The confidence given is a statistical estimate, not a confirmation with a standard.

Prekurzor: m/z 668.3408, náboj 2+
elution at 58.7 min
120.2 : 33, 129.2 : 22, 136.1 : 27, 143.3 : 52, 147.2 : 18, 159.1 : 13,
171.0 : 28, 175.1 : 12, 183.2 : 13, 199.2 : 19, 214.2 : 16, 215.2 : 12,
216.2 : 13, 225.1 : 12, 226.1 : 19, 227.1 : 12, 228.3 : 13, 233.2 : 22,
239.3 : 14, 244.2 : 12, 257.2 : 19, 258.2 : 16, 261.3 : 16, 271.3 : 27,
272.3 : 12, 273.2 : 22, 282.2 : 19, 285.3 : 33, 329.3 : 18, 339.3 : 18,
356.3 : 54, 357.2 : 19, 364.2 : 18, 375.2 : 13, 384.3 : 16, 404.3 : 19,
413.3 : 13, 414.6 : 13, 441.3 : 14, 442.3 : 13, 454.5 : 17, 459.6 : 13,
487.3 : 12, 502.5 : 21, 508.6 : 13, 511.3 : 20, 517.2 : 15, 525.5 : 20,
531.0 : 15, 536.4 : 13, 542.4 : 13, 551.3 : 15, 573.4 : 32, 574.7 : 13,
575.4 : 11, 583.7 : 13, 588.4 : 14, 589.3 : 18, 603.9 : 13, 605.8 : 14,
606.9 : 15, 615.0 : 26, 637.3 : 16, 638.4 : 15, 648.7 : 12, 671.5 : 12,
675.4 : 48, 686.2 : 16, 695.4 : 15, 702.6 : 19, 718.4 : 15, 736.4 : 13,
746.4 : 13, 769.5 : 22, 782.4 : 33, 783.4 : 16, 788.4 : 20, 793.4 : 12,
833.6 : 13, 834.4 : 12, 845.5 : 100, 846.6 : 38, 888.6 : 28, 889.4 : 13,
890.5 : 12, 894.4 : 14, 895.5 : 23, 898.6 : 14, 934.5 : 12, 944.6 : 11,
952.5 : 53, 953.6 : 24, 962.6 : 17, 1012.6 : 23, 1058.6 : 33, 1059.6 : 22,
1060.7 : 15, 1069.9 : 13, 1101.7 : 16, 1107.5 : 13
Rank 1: GLGGVGLSAIM[+15.9949]GC[+57.0215]K
Probability correct: 99%
Lower-ranked matches: n/a
Chemical formula: C55H98N16O18S2
Monoisotopic mass: 1334.6686 Da
Precursor error: -1.2 ppm
Explained intensity: 25%
Bonds covered: 9 of 13
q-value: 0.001
Protein's organism: Homo sapiens
Observed mass: 1334.667 Da
Specificity: one end was not made by the enzyme
Order taken from the database: G1-G3, A9-I10, G12-C13
Annotated peaks: 147.2 (y1) | 364.2 (y3) | 511.3 (y4) | 695.4 (y6) | 782.4 (y7) | 895.5 (y8) | 952.5 (y9) | 228.3 (b3) | 285.3 (b4) | 384.3 (b5) | 441.3 (b6) | 129.2 (y1-H2O) | 934.5 (y9-H2O) | 536.4 (b7-H2O) | 143.3 (a2) | 257.2 (a4) | 356.3 (a5) | 413.3 (a6) | 783.4 (y7 M+1) | 953.6 (y9 M+1)

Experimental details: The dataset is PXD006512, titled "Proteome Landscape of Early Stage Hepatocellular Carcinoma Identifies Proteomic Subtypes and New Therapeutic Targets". The sample material stems from Homo sapiens. enzyme=trypsin. Instrument and fragmentation method: Orbitrap Fusion, HCD. The fragment scans are low resolution (about ±0.5 m/z).